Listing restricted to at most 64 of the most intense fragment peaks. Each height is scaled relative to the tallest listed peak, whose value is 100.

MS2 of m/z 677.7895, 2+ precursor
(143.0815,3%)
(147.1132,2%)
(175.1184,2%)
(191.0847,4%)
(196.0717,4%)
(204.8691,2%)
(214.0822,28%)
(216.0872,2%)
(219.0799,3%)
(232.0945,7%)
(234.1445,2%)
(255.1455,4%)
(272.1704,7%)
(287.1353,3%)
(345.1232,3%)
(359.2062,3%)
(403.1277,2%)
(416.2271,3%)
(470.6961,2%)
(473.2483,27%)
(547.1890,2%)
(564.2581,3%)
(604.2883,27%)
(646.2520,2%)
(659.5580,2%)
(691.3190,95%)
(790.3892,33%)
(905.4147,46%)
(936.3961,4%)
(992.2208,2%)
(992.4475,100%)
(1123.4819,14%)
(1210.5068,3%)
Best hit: GSSMSDVSMGGSPR (99%)
PTMs: none
Formula: C51H87N17O22S2
Error: -0.6 ppm
Share of listed intensity explained: 92%
From protein: Bumetanide-sensitive sodium-(Potassium)-chloride cotransporter (LOC113503510, A0A7E5WKW8)
Protein's organism: Trichoplusia ni
Neutral mass: 1353.564 Da
Residues whose order the peaks leave open: G1-S2
Ions assigned:
175.1184  y1
191.0847  internal-SM-CO
214.0822  b3-H2O
219.0799  internal-SM
232.0945  b3
255.1455  y2-NH3
272.1704  y2
345.1232  b4-H2O
359.2062  y3
416.2271  y4
473.2483  y5
547.1890  b6-H2O
604.2883  y6
646.2520  b7-H2O
691.3190  y7
790.3892  y8
905.4147  y9
992.4475  y10
1123.4819  y11
1210.5068  y12

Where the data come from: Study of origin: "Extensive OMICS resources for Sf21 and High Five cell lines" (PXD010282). Organisms in this study: Spodoptera frugiperda and Trichoplusia ni. Sample conditions: strain: High Five; material: cells; extract: tryptic peptides, high pH reversed-phase prefractionated; method: MaxQuant Andromeda peak list, HCD FTMS. The proteins were cleaved with trypsin. These are deconvoluted peaks, so an ion of higher charge, the precursor included, can appear at its 1+ m/z.